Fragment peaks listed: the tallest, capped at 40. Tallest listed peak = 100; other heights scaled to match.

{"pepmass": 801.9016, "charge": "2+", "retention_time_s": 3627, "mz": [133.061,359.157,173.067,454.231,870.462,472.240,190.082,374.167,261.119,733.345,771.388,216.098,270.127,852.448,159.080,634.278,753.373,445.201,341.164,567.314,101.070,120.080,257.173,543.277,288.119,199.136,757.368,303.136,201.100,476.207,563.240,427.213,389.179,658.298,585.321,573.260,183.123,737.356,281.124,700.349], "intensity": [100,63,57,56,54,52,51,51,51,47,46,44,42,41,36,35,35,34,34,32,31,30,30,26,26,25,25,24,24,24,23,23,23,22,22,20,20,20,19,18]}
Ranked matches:
* GTEALLDAVVASSQAGN	very high, 99%
PTMs: none
Error: -0.6 ppm
Matched intensity: 67%
Bonds covered: 15 of 16
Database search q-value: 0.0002
Neutral mass: 1601.789 Da
Order not shown by the fragments: G1-T2
Fragment assignments: 133.061 = y1, 190.082 = y2, 261.119 = y3, 389.179 = y4, 476.207 = y5, 563.240 = y6, 634.278 = y7, 733.345 = y8, 159.080 = b2, 288.119 = b3, 359.157 = b4, 472.240 = b5, 585.321 = b6, 700.349 = b7, 771.388 = b8, 870.462 = b9, 454.231 = b5-H2O, 567.314 = b6-H2O, 753.373 = b8-H2O, 852.448 = b9-H2O, 216.098 = internal SQ, 374.167 = internal ASSQ, 101.070 = Q immonium

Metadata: Protein digestion was performed with trypsin.